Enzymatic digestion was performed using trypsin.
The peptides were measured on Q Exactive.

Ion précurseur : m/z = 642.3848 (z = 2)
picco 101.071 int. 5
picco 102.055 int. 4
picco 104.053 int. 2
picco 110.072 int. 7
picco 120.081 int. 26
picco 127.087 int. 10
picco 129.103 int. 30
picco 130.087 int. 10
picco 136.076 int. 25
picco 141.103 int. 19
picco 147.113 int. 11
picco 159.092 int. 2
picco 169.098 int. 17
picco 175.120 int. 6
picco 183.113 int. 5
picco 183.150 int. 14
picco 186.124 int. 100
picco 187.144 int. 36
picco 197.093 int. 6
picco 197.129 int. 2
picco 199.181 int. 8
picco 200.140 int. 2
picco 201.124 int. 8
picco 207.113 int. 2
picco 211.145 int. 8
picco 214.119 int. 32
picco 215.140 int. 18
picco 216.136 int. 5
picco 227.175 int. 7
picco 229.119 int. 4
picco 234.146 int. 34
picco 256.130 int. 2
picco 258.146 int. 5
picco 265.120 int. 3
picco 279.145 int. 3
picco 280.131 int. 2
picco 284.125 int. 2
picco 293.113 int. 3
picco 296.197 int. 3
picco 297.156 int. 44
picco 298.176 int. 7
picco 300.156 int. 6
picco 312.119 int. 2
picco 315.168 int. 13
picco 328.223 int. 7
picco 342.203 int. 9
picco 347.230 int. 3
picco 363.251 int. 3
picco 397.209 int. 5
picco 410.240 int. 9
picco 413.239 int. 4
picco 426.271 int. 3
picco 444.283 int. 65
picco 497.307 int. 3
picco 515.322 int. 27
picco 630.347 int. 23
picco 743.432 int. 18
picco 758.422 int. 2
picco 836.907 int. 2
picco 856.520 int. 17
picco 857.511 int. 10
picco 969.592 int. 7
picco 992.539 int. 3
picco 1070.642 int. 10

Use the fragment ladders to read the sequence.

Taking the precursor at m/z 642.3848 with its charge of 2+, we get a neutral mass of 1282.755 Da.

From the C-terminus, the y series, with water plus one proton (19.018) as its origin:
y1 147.113: +128.095 = K
y2 234.146: +87.033 = S
y3 347.230: +113.084 = L/I
y4 444.283: +97.053 = P
y5 515.322: +71.039 = A
y6 630.347: +115.025 = D
y7 743.432: +113.085 = L/I
y8 856.520: +113.088 = L/I
y10 1070.642: +214.122 = a gap (could be L/I + T, in either order)
Taking the last y ion from MH+ leaves 213.12 = a gap (could be G + R, or N + V, in either order)

b ions, from the N-terminus, starting at a proton (1.007):
b2 214.119: +213.112 = a gap (could be G + R, or N + V, in either order)
b3 315.168: +101.049 = T

Across the two ladders, b 315.168 to the complement of y 856.520: 113.08 = L/I

Result: {213.112}TLLLDAPLSK, incomplete where a mass is shown. Mass does not tell L from I, so L stands for either.

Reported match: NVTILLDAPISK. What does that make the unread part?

213.112 = NV (calculated 213.111)
Calculated mass 1282.750 Da; observed 1282.755 Da.

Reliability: secure
Interpreted peaks:
mz,ion
129.10,y1-18
130.09,y1-17
141.10,int(AP-28)
147.11,y1
169.10,int(AP)
183.11,int(VT-18)
183.15,int(PI-28)
186.12,a2
187.14,int(TI-28)
197.09,b2-17
197.13,int(TI-18)
199.18,int(IL-28)
201.12,int(VT)
211.15,int(PI)
214.12,b2
215.14,int(TI)
216.14,y2-18
227.18,int(IL)
229.12,int(LD)
234.15,y2
284.13,int(DAP)
297.16,b3-18
298.18,int(PIS)
300.16,int(LDA)
315.17,b3
328.22,int(TIL)
342.20,int(LLD)
347.23,y3
397.21,int(LDAP)
410.24,b4-18
413.24,int(LLDA)
426.27,y4-18
444.28,y4
497.31,y5-18
515.32,y5
630.35,y6
743.43,y7
856.52,y8
1070.64,y10